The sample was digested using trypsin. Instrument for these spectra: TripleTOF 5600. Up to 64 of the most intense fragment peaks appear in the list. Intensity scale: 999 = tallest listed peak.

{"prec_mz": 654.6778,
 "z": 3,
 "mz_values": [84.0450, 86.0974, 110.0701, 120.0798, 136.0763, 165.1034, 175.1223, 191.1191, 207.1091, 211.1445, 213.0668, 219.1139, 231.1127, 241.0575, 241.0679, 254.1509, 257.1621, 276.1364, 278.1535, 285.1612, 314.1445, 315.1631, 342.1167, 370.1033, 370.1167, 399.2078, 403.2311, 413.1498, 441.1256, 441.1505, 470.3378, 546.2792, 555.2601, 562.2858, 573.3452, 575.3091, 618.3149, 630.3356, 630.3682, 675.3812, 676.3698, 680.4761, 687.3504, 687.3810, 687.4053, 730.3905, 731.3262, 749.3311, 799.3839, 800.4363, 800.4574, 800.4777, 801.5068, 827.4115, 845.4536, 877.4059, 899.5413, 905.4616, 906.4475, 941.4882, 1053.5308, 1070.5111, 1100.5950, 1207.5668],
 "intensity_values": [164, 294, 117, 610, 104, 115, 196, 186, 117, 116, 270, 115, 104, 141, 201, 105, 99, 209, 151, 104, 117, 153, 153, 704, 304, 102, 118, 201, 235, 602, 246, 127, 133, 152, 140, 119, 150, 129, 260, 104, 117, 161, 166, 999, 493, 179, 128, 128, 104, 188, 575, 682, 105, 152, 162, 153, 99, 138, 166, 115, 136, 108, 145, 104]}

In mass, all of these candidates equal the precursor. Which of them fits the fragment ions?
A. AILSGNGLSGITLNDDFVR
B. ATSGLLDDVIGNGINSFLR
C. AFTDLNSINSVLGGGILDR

C fits best.

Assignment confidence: confident
Ion assignments: immonium L/I at 86.0974; immonium F at 120.0798; y1 at 175.1223; a2 at 191.1191; b2 at 219.1139; y3 at 403.2311; y5 at 573.3452; y6 at 630.3682; y7 at 687.3810; b7-H2O at 731.3262; y8 at 800.4574; y9 at 899.5413; y11 at 1100.5950